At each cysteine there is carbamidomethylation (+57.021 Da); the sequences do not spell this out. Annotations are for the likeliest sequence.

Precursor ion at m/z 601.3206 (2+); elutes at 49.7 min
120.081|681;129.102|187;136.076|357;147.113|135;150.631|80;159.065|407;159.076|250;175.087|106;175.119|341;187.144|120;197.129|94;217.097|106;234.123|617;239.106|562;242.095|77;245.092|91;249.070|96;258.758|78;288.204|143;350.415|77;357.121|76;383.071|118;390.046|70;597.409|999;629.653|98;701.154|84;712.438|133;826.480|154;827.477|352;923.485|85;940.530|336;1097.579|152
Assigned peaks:
ion	m/z
y1	175.119
y2	288.204
y5	597.409
y6	712.438
y7	826.480
y8	940.530
b2-NH3	245.092
a2	234.123
imm. F	120.081
Suggested sequence: NFNNDPLVLR
ID confidence: confident, 99%
Other contenders: nothing close
Modifications: none; Molecular formula: C53H84N16O16; Theoretical neutral mass: 1200.6251 Da; Precursor mass error: +1.3 ppm; Backbone bonds with an ion: 6 of 9; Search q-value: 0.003; Protein match: DNA dC->dU-editing enzyme APOBEC-3B (APOBEC3B, Q9UH17); Protein positions: 201-210; Taxon: Homo sapiens; Neutral mass: 1200.627 Da; Cleavage: one end was not made by the enzyme; Order taken from the database: N1-F2, P6-V8

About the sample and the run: The sample was sourced from Homo sapiens. Cell lysates (1 mg protein) enriched on multiplexed kinase inhibitor beads, eluted, reduced/alkylated, trypsin digested, C18 desalted; 120-min nanoLC gradient on 25 cm EASY-Spray C18, Orbitrap Exploris 480 DDA HCD. Digestion protease: trypsin. The method of fragmentation was HCD.